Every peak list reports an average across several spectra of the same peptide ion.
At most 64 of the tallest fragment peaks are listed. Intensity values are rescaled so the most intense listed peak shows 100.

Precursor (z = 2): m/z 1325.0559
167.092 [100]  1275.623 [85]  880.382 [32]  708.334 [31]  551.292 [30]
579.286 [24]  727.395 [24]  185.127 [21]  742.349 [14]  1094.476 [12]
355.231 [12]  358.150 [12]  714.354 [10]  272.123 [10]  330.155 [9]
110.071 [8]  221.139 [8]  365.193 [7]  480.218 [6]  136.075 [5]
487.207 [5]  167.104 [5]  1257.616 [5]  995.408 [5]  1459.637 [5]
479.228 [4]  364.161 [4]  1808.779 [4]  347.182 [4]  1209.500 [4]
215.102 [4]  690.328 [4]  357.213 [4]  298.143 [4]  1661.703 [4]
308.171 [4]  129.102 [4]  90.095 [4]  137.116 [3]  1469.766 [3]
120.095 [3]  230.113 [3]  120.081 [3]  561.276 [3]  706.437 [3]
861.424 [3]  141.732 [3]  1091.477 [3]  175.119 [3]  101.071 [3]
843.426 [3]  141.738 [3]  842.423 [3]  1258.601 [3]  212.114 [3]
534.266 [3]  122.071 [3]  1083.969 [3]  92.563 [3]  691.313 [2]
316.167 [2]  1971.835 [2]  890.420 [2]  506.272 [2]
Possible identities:
- (cm)-VDGLHYFSDNK(cm)DVDGDQTYMR(cm), 60%
- another sequence or form, 40%
Matched peaks: 101.071 is imm(Q); 110.071 is imm(H); 120.081 is imm(F); 136.075 is imm(Y); 364.161 is y2+; 880.382 is y14++; 890.420 is b7+

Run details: The sample was taken from Escherichia coli. MS/MS fragmentation: HCD.